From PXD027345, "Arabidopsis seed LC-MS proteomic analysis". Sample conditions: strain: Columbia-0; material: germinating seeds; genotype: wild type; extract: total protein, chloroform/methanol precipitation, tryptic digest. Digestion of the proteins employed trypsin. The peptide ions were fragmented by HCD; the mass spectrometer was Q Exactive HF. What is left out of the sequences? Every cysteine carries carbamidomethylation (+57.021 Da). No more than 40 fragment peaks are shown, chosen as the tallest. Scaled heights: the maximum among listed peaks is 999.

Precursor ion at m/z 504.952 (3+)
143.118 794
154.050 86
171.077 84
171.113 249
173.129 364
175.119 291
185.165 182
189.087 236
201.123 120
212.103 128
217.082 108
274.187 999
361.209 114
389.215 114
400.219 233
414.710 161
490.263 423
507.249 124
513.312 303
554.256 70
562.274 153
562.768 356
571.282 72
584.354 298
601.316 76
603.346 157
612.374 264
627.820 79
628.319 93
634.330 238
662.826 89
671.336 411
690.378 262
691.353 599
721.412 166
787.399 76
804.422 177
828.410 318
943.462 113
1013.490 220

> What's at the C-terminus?
Arginine [R].

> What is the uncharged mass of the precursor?
1511.834 Da [(m/z − 1.00728) × 3].

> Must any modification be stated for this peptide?
No modifications to list.

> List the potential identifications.
IVKGDVPNSLTDVR
Estimated confidence: secure, 99%

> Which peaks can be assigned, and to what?
175.119 y1 +R
274.187 y2 +V
389.215 y3 +D
490.263 y4 +T
603.346 y5 +L
690.378 y6 +S
804.422 y7 +N
612.374 b6
787.399 y7-NH3
185.165 a2
400.219 int(VKGD)
Probable second peptide in the scan: AVSLQGQHGPFQSR (3+), giving b2 171.113, y5 634.330, y6 691.353, y7 828.410, y9 1013.490